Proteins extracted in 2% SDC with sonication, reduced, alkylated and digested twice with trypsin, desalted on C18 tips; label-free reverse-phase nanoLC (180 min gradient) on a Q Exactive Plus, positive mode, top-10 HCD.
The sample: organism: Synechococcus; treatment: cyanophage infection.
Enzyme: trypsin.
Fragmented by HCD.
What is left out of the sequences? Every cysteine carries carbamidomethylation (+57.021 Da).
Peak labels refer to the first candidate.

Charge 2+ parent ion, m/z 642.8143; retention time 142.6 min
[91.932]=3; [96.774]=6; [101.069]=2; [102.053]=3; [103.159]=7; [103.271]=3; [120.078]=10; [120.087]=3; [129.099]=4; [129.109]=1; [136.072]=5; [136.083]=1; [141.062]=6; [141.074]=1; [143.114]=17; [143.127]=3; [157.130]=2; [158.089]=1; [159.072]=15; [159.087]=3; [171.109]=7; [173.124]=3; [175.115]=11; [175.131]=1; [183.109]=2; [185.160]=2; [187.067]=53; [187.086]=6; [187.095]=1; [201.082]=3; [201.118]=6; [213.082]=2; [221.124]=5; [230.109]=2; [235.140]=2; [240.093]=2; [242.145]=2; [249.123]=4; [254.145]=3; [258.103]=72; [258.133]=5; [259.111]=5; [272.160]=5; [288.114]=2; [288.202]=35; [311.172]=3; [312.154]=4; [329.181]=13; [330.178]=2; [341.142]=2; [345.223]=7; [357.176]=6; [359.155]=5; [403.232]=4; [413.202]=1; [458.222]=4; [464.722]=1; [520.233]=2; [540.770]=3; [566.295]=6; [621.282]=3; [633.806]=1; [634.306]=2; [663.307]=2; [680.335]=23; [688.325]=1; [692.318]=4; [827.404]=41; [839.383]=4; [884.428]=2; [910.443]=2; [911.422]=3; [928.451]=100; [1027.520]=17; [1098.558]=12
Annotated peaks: 288.202 = y2, 403.232 = y3, 566.295 = y4, 680.335 = y5, 827.404 = y6, 928.451 = y7, 1027.520 = y8, 1098.558 = y9, 357.176 = b4, 458.222 = b5, 158.089 = y1-NH3, 663.307 = y5-NH3, 910.443 = y7-H2O, 911.422 = y7-NH3, 329.181 = a4, 633.806 = precursor-H2O^2+, 634.306 = precursor-NH3^2+, 249.123 = TF internal, 272.160 = AVT internal
Sequence: GEAVTFNYDLR
Match confidence: 99%
Precursor error: -0.4 ppm | Matched intensity: 46% | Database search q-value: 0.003 | Precursor neutral mass: 1283.614 Da